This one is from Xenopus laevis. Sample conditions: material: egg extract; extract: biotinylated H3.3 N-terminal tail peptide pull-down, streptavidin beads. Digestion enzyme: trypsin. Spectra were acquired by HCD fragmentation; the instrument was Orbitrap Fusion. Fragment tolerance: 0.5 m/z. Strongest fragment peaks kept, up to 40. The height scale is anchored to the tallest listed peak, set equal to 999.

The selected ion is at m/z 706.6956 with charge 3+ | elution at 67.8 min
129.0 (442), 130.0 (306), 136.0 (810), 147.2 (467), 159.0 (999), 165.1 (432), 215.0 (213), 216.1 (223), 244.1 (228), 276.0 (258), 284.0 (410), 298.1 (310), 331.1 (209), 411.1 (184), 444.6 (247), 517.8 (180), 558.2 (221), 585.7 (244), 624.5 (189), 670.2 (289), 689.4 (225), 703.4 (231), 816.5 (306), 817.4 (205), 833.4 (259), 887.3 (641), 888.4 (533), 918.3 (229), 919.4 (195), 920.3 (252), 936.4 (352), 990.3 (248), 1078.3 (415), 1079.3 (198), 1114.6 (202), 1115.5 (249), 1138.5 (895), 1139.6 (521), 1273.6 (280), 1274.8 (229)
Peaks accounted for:
147.2 → y1 +K
331.1 → y3 +LA
703.4 → y6 +EDK
816.5 → y7 +L
887.3 → y8 +A
444.6 → y8^2+
1115.5 → y10 +EV
558.2 → y10^2+
1273.6 → y12 +GT
129.0 → y1-H2O
284.0 → b2-NH3
159.0 → immonium W
817.4 → y7 13C
Proposed sequence: WNTDNTLGTEVALEDKLAK (prob. 90%)
PTMs: none
Molecular formula: C92H148N24O33
Error: +0.4 ppm
Intensity explained: 36%
Cleavages seen: 7 of 18
Measured neutral mass: 2117.065 Da
Residues the ladder does not order: W1-L7, G8-T9, E10-V11, E14-K16, L17-A18